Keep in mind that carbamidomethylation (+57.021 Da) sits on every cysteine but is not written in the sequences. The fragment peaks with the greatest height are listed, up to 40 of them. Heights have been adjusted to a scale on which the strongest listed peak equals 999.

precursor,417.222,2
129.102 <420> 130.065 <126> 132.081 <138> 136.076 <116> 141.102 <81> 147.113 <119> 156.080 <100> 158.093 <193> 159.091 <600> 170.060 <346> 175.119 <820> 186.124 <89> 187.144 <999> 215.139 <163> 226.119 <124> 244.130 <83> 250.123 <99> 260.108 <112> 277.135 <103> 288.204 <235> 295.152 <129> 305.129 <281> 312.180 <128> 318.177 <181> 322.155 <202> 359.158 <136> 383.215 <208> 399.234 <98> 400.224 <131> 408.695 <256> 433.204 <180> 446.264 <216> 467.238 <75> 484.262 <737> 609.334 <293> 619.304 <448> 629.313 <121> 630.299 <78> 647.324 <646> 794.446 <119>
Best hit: TISVDGNK
Assignment confidence: 98%
Calculated mass: 832.4290 Da
Backbone bonds with an ion: 4 of 7
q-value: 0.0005
From protein: Ras-related protein Rab-18 (Rab18, P35293)
Protein positions: 49-56
Protein's organism: Mus musculus
Measured neutral mass: 832.429 Da
Order taken from the database: T1-I2, S3-V4, G6-N7
Ions assigned:
mz,ion
129.102,y1-18
147.113,y1
187.144,a2
215.139,b2
244.130,y2-17
318.177,y3
359.158,int SVDG
433.204,y4
619.304,y6

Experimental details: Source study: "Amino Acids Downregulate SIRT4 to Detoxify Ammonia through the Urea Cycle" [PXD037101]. Species: Mus musculus. The study asks how amino acids regulate ammonia removal and shows that SIRT4 removes lysine carbamylation from ornithine transcarbamylase (OTC K307) to inactivate it. These two runs are carbamyl-lysine-enriched peptide analyses of mouse liver, used to screen for carbamylated proteins. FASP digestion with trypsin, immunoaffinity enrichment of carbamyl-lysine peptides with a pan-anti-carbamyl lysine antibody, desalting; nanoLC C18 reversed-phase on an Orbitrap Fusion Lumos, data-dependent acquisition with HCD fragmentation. Digest: trypsin. The instrument was Orbitrap Fusion Lumos, and the fragmentation method was HCD.